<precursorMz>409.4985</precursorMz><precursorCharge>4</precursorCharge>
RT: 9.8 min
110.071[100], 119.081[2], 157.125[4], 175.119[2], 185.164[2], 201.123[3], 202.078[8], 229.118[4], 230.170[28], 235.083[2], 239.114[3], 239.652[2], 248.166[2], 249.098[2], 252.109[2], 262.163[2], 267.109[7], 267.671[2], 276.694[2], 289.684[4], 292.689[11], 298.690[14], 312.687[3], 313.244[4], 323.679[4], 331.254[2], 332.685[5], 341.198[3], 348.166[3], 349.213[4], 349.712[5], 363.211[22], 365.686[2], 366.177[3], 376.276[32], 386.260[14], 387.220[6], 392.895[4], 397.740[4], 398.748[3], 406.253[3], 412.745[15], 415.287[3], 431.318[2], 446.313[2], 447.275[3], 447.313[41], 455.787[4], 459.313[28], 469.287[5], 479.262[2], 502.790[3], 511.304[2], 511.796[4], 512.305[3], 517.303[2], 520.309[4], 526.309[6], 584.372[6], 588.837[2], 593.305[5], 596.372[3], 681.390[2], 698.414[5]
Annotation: 376.276 y1 | 447.313 y2 | 584.372 y3 | 292.689 y3++ | 698.414 y4 | 349.712 y4++ | 406.253 y5++ | 455.787 y6++ | 520.309 y7++ | 588.837 y8++ | 392.895 y8+++ | 459.313 b2 | 596.372 b3 | 298.690 b3++ | 363.211 b4++ | 412.745 b5++ | 469.287 b6++ | 526.309 b7++ | 681.390 y4-NH3 | 341.198 y4-NH3++ | 397.740 y5-NH3++ | 447.275 y6-NH3++ | 511.304 y7-H2O++ | 511.796 y7-NH3++ | 289.684 b3-H2O++ | 517.303 b7-H2O++ | 431.318 a2 | 201.123 internal EV-CO | 229.118 internal EV | 239.114 internal HE-CO | 249.098 internal HE-H2O | 252.109 internal NH | 267.109 internal HE | 348.166 internal HEV-H2O | 366.177 internal HEV | 479.262 internal HEVI | 110.071 immonium H | 230.170 tag ion
Leading candidate: TK[TMT6plex]HEVINHAK[TMT6plex]
Match probability: 0.99
Lower-ranked matches: none close
Modifications: a TMT 6/10/11-plex tag on K2 and a TMT 6/10/11-plex tag on K10; Calculated mass: 1633.9670 Da; Cleavages seen: 8 of 9; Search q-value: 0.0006; Stretches of unproven order: T1-K2

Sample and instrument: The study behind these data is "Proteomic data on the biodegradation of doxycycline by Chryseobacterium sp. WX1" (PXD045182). Species sampled: Chryseobacterium sp. P567. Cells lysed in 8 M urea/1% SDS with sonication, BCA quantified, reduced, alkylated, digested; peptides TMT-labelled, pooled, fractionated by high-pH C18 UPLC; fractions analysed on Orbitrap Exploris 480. Sample details: strain: WX1; material: cells; time: 24 h; medium: doxycycline degradation medium. Protease used: trypsin. Instrument = Orbitrap Exploris 480; fragmentation = HCD.